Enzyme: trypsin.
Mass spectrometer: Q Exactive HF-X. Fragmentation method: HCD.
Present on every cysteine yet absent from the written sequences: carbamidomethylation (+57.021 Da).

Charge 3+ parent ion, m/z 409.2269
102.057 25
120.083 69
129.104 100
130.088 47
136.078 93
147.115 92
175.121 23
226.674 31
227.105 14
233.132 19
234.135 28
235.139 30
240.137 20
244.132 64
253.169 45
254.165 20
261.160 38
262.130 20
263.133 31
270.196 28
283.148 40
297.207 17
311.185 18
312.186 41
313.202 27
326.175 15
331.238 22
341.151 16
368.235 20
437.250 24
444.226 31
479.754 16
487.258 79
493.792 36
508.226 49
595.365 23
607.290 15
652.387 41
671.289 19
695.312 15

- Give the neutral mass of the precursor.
  1224.659 Da = 3 × (m/z − 1.00728).

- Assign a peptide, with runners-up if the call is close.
  1. IRPLDGSPENK - 99%

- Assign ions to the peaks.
  102.057 E immonium; 129.104 y1-H2O; 130.088 y1-NH3; 147.115 y1; 175.121 b3-H2O(2+); 244.132 y4(2+); 253.169 b2-NH3; 261.160 y2; 270.196 b2; 326.175 int(PLD); 341.151 int(PEN); 487.258 y4; 595.365 b5; 652.387 b6

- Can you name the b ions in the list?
  b2, b5 and b6.